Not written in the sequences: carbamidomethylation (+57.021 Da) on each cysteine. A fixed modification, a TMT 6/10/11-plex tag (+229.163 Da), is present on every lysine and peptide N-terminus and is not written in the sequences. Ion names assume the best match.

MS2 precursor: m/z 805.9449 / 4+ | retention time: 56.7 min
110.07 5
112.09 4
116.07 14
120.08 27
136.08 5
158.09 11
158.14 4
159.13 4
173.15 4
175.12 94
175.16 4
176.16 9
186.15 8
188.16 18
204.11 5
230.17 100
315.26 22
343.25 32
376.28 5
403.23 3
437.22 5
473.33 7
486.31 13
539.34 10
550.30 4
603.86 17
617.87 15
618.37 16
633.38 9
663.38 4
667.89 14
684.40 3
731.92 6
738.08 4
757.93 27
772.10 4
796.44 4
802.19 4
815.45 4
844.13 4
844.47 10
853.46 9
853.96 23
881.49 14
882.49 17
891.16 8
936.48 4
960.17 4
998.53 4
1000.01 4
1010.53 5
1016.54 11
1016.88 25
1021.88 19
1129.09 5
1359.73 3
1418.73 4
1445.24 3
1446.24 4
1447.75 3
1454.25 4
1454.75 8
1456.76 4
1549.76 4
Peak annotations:
y1 175.12
y3 437.22
y4 550.30
y5 663.38
y7 881.49
y8 1010.53
y9++ 684.40
y10++ 757.93
y11++ 815.45
y19+++ 960.17
b1 343.25
b2 486.31
b3 633.38
b5++ 539.34
b6++ 603.86
b7++ 667.89
b8++ 731.92
b9++ 796.44
b10++ 853.96
b15+++ 853.46
b16+++ 891.16
y1-NH3 158.09
a1 315.26
imm R-NH3 112.09
imm F 120.08
cleaved tag 230.17
Candidates:
* IE[+14.0157]FSKEQQEDFKEAFLLFDR (90%)
Chemical formula: C141[13C]12H233N30[15N]3O42 | Explained intensity: 63% | Cleavages seen: 16 of 19 | Taxon: Mus musculus

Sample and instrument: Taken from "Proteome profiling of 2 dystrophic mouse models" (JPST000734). This sample is of Mus musculus origin. enzyme=trypsin. Recorded with HCD fragmentation (instrument: Q Exactive).